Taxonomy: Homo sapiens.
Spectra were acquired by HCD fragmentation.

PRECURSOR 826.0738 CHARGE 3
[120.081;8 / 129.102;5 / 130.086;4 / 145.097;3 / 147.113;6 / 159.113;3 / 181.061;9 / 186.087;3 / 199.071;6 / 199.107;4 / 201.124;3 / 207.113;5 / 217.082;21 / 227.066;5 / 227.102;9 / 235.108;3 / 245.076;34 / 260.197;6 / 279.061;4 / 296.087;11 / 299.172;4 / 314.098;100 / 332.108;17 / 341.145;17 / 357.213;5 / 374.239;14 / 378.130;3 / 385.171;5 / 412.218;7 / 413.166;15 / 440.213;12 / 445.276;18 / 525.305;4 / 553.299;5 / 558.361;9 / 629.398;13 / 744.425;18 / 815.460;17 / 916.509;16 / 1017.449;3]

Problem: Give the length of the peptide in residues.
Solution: 23 residues in total.

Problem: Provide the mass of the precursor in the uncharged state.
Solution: 2475.200 Da = 3 × (m/z − 1.00728).

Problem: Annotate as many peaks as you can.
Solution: {"y(1)": 147.113, "y(2)": 260.197, "y(3)": 374.239, "y(4)": 445.276, "y(5)": 558.361, "y(6)": 629.398, "y(7)": 744.425, "y(8)": 815.460, "y(9)": 916.509, "b(2)": 245.076, "b(3)": 332.108, "y(1)-18": 129.102, "y(1)-17": 130.086, "y(3)-17": 357.213, "b(2)-18": 227.066, "b(3)-18": 314.098, "b(4)-18": 413.166, "a(2)": 217.082, "internal AN": 186.087, "internal PE-28": 199.107, "internal LS": 201.124, "internal SF-28": 207.113, "internal PE": 227.102, "internal SF": 235.108, "internal LAN": 299.172, "internal PEN": 341.145, "internal FDD": 378.130, "internal VPEN": 440.213, "internal PENVL": 553.299, "imm. F": 120.081}

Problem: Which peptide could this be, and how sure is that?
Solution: DESVPENVLSFDDLTADALANLK (99%)

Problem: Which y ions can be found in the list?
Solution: y1, y2, y3, y4, y5, y6, y7, y8 and y9.

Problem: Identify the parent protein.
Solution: Serine--tRNA ligase, cytoplasmic (SARS1, P49591), residues 77 to 99.